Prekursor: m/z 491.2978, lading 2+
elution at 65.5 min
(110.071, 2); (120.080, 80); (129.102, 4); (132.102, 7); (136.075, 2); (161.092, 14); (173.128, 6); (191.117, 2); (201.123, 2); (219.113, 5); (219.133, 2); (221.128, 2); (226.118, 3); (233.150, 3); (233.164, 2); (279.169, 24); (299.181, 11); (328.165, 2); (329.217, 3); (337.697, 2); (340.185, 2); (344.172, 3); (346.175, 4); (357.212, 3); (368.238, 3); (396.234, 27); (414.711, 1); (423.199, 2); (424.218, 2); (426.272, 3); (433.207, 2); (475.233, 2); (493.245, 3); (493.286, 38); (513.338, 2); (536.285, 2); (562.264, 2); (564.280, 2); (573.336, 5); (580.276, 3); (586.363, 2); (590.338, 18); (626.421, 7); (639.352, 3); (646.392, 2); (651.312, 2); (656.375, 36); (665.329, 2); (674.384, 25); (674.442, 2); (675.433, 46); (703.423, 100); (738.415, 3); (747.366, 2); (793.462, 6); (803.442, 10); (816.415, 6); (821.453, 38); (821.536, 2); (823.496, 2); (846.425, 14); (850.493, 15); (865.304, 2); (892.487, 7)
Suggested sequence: RAAPPPLFL
P(correct): 99%
Could also be: none
Modifications: none | Elemental formula: C48H76N12O10 | Calculated monoisotopic mass: 980.5807 Da | Intensity explained: 51% | Bond coverage: 6 of 8 | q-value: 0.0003 | Stretches of unproven order: R1-A3
Peaks accounted for:
(110.071, 2) <n/a>; (120.080, 80) <imm(F)>; (129.102, 4) <n/a>; (132.102, 7) <y1>; (136.075, 2) <n/a>; (161.092, 14) <n/a>; (173.128, 6) <n/a>; (191.117, 2) <n/a>; (201.123, 2) <n/a>; (219.113, 5) <n/a>; (219.133, 2) <n/a>; (221.128, 2) <n/a>; (226.118, 3) <n/a>; (233.150, 3) <n/a>; (233.164, 2) <n/a>; (279.169, 24) <y2>; (299.181, 11) <b3>; (328.165, 2) <n/a>; (329.217, 3) <n/a>; (337.697, 2) <n/a>; (340.185, 2) <n/a>; (344.172, 3) <n/a>; (346.175, 4) <n/a>; (357.212, 3) <n/a>; (368.238, 3) <a4>; (396.234, 27) <b4>; (414.711, 1) <n/a>; (423.199, 2) <n/a>; (424.218, 2) <n/a>; (426.272, 3) <n/a>; (433.207, 2) <n/a>; (475.233, 2) <n/a>; (493.245, 3) <n/a>; (493.286, 38) <b5>; (513.338, 2) <n/a>; (536.285, 2) <n/a>; (562.264, 2) <n/a>; (564.280, 2) <n/a>; (573.336, 5) <n/a>; (580.276, 3) <n/a>; (586.363, 2) <y5>; (590.338, 18) <b6>; (626.421, 7) <n/a>; (639.352, 3) <n/a>; (646.392, 2) <n/a>; (651.312, 2) <n/a>; (656.375, 36) <n/a>; (665.329, 2) <n/a>; (674.384, 25) <n/a>; (674.442, 2) <n/a>; (675.433, 46) <n/a>; (703.423, 100) <b7>; (738.415, 3) <n/a>; (747.366, 2) <n/a>; (793.462, 6) <n/a>; (803.442, 10) <n/a>; (816.415, 6) <n/a>; (821.453, 38) <n/a>; (821.536, 2) <n/a>; (823.496, 2) <n/a>; (846.425, 14) <n/a>; (850.493, 15) <b8>; (865.304, 2) <n/a>; (892.487, 7) <n/a>

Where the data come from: The peptides were measured without protease digestion. Acquisition was done on Orbitrap Fusion Lumos.